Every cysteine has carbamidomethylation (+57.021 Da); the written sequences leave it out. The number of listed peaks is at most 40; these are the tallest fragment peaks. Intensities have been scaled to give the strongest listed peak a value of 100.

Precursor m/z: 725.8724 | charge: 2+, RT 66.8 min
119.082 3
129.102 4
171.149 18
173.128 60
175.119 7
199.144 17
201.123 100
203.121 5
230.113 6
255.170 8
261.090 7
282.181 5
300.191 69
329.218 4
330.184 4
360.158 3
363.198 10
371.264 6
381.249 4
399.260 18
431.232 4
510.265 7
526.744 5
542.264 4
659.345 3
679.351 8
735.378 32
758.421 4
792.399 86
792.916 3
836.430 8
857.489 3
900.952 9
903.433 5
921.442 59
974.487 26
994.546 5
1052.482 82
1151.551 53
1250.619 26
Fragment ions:
y_1 +R: 175.119
y_3 +ST: 363.198
y_4 +F: 510.265
y_6 +PQ: 735.378
y_7 +G: 792.399
y_8 +E: 921.442
y_9 +M: 1052.482
y_9++: 526.744
y_10 +V: 1151.551
y_11 +V: 1250.619
b_2 +TV: 201.123
b_3 +V: 300.191
b_4 +V: 399.260
b_6 +ME: 659.345
y_8-H2O: 903.433
b_3-H2O: 282.181
b_4-H2O: 381.249
a_2: 173.128
a_4: 371.264
internal VV-CO: 171.149
internal VV: 199.144
internal ME: 261.090
internal VVM: 330.184
internal VME: 360.158
Candidates:
1. TVVVMEGPQFSTR: firm, 99%
PTMs: none | Elemental formula: C63H103N17O20S | Monoisotopic mass: 1449.7286 Da | Share of listed intensity explained: 87% | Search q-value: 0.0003 | Taxon: Phaffia rhodozyma | Order taken from the database: T1-V2, P8-Q9, S11-T12

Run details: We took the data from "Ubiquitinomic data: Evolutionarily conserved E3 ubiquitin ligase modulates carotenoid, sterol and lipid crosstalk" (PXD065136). The sample comes from Phaffia rhodozyma. Recorded for this sample: strain: CBS 6938; material: cells; time: 12 h culture; extract: K-ε-GG ubiquitin remnant peptide enrichment. Digestion: trypsin. The instrument was Q Exactive HF-X, and the fragmentation method was HCD.